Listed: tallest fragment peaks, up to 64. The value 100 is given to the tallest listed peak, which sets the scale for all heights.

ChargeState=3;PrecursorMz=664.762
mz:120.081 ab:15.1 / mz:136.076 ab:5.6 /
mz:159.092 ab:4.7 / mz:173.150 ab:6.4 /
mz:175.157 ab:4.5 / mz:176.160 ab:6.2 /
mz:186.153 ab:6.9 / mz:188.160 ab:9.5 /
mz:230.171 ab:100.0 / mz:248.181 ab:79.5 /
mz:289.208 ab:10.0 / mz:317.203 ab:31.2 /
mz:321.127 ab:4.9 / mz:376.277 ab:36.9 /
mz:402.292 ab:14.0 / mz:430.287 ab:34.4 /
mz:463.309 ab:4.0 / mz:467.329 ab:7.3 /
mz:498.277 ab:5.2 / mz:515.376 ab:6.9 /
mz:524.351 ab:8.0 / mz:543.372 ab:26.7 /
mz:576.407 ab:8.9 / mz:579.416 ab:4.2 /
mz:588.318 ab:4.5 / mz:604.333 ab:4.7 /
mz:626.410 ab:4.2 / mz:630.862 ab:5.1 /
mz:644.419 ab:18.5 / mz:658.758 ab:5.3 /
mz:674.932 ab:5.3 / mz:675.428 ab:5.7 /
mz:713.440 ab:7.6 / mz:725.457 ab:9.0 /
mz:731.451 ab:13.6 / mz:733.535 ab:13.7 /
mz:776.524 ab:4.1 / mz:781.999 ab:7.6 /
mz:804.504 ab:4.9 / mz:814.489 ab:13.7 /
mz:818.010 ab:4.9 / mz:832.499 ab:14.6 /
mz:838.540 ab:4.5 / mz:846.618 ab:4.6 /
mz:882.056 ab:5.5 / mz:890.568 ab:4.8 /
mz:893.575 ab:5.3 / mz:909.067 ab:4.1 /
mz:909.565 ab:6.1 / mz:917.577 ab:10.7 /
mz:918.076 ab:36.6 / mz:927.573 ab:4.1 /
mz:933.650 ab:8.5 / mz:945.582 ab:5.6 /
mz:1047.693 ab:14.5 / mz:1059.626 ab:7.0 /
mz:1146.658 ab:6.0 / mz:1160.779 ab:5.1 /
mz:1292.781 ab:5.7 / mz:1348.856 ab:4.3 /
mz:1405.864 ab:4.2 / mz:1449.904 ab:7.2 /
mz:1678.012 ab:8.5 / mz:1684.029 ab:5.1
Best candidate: [+229.1629]-SLLTSTINSIK[+229.1629]K[+229.1629] [firm, 99%]
Elemental formula: C81[13C]12H165N18[15N]3O25; Calculated mass: 1991.2599 Da; Matched intensity: 62%; Bonds covered: 11 of 11; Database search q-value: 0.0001; Protein: Unconventional myosin-Va (Myo5a, Q99104); Taxon: Mus musculus; Measured neutral mass: 1991.264 Da
Interpreted peaks:
230.171	whole tag
289.208	a1
317.203	b1
376.277	y1
402.292	a2
430.287	b2
467.329	y4^2
515.376	a3
524.351	y5^2
543.372	b3
626.410	b4-18
644.419	b4
658.758	precursor-18^3
674.932	y8^2
675.428	y8^2 iso1
713.440	b5-18
725.457	y9^2
731.451	b5
733.535	y2
781.999	y10^2
804.504	a6
814.489	b6-18
832.499	b6
838.540	y11^2
846.618	y3
927.573	b7-18
933.650	y4
945.582	b7
1047.693	y5
1059.626	b8
1146.658	b9
1160.779	y6
1348.856	y8
1449.904	y9

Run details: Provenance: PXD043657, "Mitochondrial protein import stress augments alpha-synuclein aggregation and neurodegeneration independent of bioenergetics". Taxonomy: Mus musculus. Experimental condition: material: spinal cord, Triton X-100 insoluble fraction; extract: 0.5% Triton X-100 insoluble fraction. The digesting enzyme was trypsin. Source instrument: Orbitrap Fusion Lumos.